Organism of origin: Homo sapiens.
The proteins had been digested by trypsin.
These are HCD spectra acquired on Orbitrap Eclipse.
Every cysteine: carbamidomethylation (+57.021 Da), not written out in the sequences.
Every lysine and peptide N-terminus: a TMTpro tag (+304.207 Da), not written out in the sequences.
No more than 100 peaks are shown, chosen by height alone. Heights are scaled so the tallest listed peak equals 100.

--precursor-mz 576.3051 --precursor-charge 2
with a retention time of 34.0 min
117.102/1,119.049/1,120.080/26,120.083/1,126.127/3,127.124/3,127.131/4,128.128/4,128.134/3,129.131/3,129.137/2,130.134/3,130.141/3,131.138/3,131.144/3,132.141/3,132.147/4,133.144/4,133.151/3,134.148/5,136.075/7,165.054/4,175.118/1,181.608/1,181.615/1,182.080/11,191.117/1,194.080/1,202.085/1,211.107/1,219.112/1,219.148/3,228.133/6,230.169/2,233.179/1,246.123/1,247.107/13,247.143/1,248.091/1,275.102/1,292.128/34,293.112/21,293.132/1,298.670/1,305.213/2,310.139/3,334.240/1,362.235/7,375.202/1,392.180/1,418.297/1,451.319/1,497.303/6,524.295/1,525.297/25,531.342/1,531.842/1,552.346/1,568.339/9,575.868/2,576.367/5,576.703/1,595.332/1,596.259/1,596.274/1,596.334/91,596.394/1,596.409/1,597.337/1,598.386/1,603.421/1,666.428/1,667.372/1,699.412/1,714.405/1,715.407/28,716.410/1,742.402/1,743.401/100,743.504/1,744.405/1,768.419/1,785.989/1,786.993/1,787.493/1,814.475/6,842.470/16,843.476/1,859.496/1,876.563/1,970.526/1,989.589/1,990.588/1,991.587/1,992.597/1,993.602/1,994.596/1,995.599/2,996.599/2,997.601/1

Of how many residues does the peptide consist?
Number of residues: 7.

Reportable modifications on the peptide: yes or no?
Modifications to report: none.

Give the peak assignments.
182.080 y1 +Y; 310.139 y2 +Q; 362.235 b1 +G; 525.297 b2 +Y; 596.334 b3 +A; 743.401 b4 +F; 842.470 b5 +V; 970.526 b6 +Q; 292.128 y2-18; 293.112 y2-17; 392.180 y3-17; 334.240 a1; 497.303 a2; 568.339 a3; 715.407 a4; 814.475 a5; 191.117 internal AF-28; 219.112 internal AF; 219.148 internal FV-28; 228.133 internal VQ; 247.143 internal FV; 375.202 internal FVQ; 120.080 F immonium; 136.075 Y immonium; 305.213 tag ion; 126.127 reporter ion; 127.124 reporter ion; 127.131 reporter ion; 128.128 reporter ion; 128.134 reporter ion; 129.131 reporter ion; 129.137 reporter ion; 130.134 reporter ion; 130.141 reporter ion; 131.138 reporter ion; 131.144 reporter ion; 132.141 reporter ion; 132.147 reporter ion; 133.144 reporter ion; 133.151 reporter ion; 134.148 reporter ion; 293.132 y2-18 iso1; 597.337 b3 iso1; 716.410 a4 iso1; 744.405 b4 iso1; 843.476 b5 iso1

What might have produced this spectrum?
GYAFVQY
Estimated confidence: secure

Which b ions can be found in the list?
b1, b2, b3, b4, b5 and b6.

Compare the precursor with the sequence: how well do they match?
Compared with the calculated m/z (576.3065), the error amounts to -2.3 ppm.

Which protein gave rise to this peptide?
RNA-binding Raly-like protein (RALYL, Q86SE5), residues 56 to 62 (not unique: other genes encoding it, 1).